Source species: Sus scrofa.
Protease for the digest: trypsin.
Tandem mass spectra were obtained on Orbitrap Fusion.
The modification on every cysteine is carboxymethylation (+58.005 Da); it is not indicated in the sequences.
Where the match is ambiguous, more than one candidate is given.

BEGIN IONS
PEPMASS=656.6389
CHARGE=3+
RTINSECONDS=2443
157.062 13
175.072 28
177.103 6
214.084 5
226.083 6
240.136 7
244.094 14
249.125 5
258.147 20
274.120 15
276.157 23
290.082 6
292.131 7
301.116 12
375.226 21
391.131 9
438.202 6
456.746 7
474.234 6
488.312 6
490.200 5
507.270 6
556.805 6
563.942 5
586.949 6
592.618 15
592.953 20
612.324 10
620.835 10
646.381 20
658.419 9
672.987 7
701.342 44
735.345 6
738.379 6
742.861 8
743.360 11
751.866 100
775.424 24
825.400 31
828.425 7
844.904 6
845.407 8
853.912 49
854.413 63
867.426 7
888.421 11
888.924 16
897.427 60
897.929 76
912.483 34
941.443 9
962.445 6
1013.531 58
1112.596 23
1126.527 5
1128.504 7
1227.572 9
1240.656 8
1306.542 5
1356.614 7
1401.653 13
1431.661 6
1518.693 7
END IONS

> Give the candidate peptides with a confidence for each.
1. SSSGFTCQVTHEGTIVEK (99%)

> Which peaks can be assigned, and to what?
{"157.062": "b2-H2O", "175.072": "b2", "244.094": "b3-H2O", "249.125": "FT internal", "258.147": "y2-H2O", "274.120": "SGF-H2O internal", "276.157": "y2", "290.082": "CQ internal", "292.131": "SGF internal", "301.116": "b4-H2O", "375.226": "y3", "391.131": "TCQ internal", "456.746": "y8^2", "488.312": "y4", "490.200": "TCQV internal", "507.270": "y9^2", "556.805": "y10^2", "612.324": "y11-NH3^2", "620.835": "y11^2", "646.381": "y6", "701.342": "y12^2", "742.861": "y13-H2O^2", "743.360": "y13-NH3^2", "751.866": "y13^2", "775.424": "y7", "825.400": "y14^2", "844.904": "y15-H2O^2", "845.407": "y15-H2O^2 iso1", "853.912": "y15^2", "854.413": "y15^2 iso1", "888.421": "y16-H2O^2", "888.924": "y16-H2O^2 iso1", "897.427": "y16^2", "897.929": "y16^2 iso1", "912.483": "y8", "1013.531": "y9", "1112.596": "y10", "1240.656": "y11"}

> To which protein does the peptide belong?
Ig lambda chain C region (P01846), residues 80 to 97; number of other genes with the same peptide: 11.

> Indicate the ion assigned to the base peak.
The identity of the m/z 751.866 peak is y13^2: the last 13 residues (TCQVTHEGTIVEK), charge 2+.

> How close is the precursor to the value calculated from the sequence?
Calculated m/z 656.6387 implies an error of +0.3 ppm.

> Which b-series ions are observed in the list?
b2.